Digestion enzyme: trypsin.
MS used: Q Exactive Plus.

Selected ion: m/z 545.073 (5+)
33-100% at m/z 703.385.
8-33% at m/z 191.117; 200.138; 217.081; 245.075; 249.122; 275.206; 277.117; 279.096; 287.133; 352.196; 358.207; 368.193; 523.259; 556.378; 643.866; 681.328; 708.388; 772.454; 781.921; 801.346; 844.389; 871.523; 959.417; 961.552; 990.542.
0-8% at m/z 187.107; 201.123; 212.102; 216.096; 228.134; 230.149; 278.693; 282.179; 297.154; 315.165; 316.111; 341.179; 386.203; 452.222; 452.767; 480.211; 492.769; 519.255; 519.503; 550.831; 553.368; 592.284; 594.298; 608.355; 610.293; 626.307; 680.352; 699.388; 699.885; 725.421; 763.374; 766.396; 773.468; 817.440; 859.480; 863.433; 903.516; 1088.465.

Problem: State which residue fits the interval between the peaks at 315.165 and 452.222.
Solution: Here the gap is 137.057, a match for histidine (H) with its residue mass of 137.059.

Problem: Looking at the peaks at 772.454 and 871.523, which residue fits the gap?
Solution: Subtraction gives 99.069, which matches the residue mass of valine (V) (99.068).

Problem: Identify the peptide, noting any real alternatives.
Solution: {"SAGVHSAAYDEAFEADTKVSEPAIKK": "99%"}

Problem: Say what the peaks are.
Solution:
b(3)	216.096
internal-AGV	228.134
y(2)	275.206
y(5)++	278.693
internal-PAI	282.179
b(4)-H2O	297.154
b(4)	315.165
internal-DEA	316.111
b(5)	452.222
b(10)++	480.211
y(10)++	550.831
y(5)	556.378
b(7)-H2O	592.284
b(7)	610.293
y(12)++	643.866
b(8)	681.328
y(13)-H2O++	699.388
y(13)-H2O++ 13C	699.885
y(13)++	708.388
y(7)	772.454
y(14)++	781.921
y(15)++	817.440
b(9)	844.389
y(8)	871.523
b(10)	959.417
b(11)	1088.465

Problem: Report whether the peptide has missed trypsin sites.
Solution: 2 skipped, after K18 and K25.

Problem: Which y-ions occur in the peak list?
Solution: y2, y5, y7, y8, y10, y12, y13, y14 and y15.

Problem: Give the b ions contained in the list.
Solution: b3, b4, b5, b7, b8, b9, b10 and b11.